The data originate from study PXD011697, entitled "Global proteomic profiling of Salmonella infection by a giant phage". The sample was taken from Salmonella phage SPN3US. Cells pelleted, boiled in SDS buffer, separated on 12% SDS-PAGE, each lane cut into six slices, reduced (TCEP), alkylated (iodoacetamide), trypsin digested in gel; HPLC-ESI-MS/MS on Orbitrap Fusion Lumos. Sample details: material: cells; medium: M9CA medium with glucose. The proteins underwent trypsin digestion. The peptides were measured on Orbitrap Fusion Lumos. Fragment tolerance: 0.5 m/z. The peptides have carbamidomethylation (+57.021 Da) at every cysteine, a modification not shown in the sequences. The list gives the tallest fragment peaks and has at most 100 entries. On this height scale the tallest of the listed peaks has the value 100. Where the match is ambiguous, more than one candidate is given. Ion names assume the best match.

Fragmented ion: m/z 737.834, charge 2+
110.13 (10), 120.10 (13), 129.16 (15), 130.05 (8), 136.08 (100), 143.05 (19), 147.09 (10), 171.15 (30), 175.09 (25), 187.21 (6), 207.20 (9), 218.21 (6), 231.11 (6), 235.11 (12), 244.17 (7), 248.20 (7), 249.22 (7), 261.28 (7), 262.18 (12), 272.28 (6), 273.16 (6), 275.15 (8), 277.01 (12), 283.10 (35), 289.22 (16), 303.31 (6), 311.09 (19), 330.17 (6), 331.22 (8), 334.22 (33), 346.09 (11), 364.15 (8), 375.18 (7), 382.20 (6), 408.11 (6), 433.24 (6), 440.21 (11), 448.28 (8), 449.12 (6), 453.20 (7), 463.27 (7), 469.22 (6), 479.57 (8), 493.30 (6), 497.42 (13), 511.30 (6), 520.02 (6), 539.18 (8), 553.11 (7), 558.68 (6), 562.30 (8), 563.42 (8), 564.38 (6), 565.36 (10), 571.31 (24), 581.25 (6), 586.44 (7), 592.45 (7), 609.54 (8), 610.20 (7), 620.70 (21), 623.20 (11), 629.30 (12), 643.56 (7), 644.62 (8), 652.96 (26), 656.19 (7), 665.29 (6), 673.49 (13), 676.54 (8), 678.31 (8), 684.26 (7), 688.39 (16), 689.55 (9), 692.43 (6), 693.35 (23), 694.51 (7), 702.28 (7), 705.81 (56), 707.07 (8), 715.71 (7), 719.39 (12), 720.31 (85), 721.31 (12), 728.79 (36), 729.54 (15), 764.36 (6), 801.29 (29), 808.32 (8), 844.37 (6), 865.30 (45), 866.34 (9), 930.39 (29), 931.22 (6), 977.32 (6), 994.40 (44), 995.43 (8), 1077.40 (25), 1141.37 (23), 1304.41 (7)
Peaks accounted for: 175.09 = y1, 303.31 = y2, 693.35 = y5, 808.32 = y6, 865.30 = y7, 994.40 = y8, 1141.37 = y9, 571.31 = y9++, 1304.41 = y10, 652.96 = y10++, 688.39 = y11++, 171.15 = b2, 334.22 = b3, 610.20 = b5, 977.32 = y8-NH3, 463.27 = b4-H2O, 764.36 = b7-H2O, 143.05 = a2, 453.20 = a4, 728.79 = precursor-H2O++, 120.10 = immonium F, 136.08 = immonium Y, 694.51 = y5 M+1, 866.34 = y7 M+1, 995.43 = y8 M+1
Putative peptide: VAYFEGDNEM(+15.99)KR
Match probability: 0.99
PTMs: oxidation on M10; Elemental formula: C63H95N17O22S; Monoisotopic mass: 1473.6558 Da; Backbone bonds with an ion: 9 of 11; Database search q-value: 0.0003; Neutral mass: 1473.653 Da